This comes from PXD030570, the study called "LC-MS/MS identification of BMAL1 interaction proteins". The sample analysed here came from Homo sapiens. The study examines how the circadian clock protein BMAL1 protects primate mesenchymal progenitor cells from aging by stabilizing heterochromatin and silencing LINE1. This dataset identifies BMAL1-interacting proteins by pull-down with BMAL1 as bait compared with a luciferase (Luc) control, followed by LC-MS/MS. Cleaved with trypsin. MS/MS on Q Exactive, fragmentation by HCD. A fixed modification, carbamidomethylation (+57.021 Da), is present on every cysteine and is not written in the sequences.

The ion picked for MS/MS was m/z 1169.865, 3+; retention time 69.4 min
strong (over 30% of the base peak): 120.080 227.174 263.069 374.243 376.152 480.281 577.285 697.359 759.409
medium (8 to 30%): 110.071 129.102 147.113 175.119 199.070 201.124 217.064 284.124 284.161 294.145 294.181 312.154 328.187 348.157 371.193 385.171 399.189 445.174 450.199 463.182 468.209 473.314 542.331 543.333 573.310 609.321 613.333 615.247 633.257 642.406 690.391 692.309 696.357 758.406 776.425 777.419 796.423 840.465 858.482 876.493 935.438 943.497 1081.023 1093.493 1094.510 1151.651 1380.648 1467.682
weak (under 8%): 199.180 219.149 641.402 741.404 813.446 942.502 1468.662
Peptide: M(ox)DISSTISDFM(ox)SPGPTDLLSSSLGTSGVDCNRK (prob. 0.90)
Molecular formula: C143H235N39O57S3 | Calculated mass: 3506.5851 Da | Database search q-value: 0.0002 | Source protein: Basic helix-loop-helix ARNT-like protein 1 (BMAL1, O00327) | Organism: Homo sapiens | Observed mass: 3506.573 Da
Identified fragments: imm(F) 120.080; y1-H2O 129.102; y1 147.113; b2-CH4SO 199.070; b2 263.069; b3-CH4SO 312.154; a3 348.157; b3 376.152; b4-CH4SO 399.189; b4-H2O 445.174; b4 463.182; int PGPTD 468.209; y4 577.285; b6-H2O 633.257; y5 692.309; y8 935.438; y21²⁺ 1081.023; y10 1093.493; y13 1380.648; y14 1467.682